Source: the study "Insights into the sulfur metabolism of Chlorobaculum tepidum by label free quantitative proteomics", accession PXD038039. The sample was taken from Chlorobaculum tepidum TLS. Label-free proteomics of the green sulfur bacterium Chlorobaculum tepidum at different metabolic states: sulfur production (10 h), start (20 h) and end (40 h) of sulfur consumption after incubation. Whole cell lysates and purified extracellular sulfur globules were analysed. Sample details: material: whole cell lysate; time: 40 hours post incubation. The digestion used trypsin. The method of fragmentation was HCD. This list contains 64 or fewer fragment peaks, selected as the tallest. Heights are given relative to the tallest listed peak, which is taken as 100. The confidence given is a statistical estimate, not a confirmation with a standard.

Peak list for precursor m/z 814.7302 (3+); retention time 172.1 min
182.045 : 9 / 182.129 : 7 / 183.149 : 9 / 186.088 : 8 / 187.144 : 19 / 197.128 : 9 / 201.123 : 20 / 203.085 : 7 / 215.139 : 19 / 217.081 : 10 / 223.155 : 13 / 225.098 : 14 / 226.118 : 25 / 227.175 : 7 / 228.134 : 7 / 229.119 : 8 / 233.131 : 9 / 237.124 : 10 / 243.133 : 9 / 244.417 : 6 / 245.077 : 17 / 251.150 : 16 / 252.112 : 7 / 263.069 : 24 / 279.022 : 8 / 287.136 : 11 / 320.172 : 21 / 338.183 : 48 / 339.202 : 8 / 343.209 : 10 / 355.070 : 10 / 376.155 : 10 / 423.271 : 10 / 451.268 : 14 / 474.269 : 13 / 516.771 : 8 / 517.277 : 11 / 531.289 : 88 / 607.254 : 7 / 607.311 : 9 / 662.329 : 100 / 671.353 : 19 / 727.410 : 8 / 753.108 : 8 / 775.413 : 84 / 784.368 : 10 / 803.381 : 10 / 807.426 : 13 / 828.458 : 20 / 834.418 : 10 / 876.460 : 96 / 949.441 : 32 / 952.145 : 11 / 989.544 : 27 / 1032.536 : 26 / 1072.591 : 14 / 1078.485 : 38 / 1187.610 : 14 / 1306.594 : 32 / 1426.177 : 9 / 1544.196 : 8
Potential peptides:
1) ISHLGYYDELDM[+15.9949]LTLMGGLER [0.99]
Chemical formula: C107H168N26O35S2
Precursor error: +3.3 ppm
Intensity explained: 73%
Source protein: Aminotransferase, class V (CT0070, Q8KG98)
Protein positions: 334-354
Species: Chlorobaculum tepidum
Order not fixed by the main ion series: I1-S2, G5-Y6, L10-D11, G18-R21
Matched peaks: 187.144 (internal LT-CO), 197.128 (internal LT-H2O), 201.123 (b2), 215.139 (internal LT), 217.081 (internal DE-CO), 223.155 (internal HL-CO), 225.098 (internal SH), 228.134 (internal GGL), 229.119 (internal LD), 243.133 (internal EL), 245.077 (internal DE), 251.150 (internal HL), 263.069 (internal DM[+15.9949]), 287.136 (y2-NH3), 320.172 (b3-H2O), 338.183 (b3), 376.155 (internal LDM[+15.9949]), 423.271 (a4), 451.268 (b4), 474.269 (y4), 531.289 (y5), 662.329 (y6), 671.353 (b6), 775.413 (y7), 834.418 (b7), 876.460 (y8), 949.441 (b8), 989.544 (y9), 1078.485 (b9), 1187.610 (y11-CH4SO), 1306.594 (b11)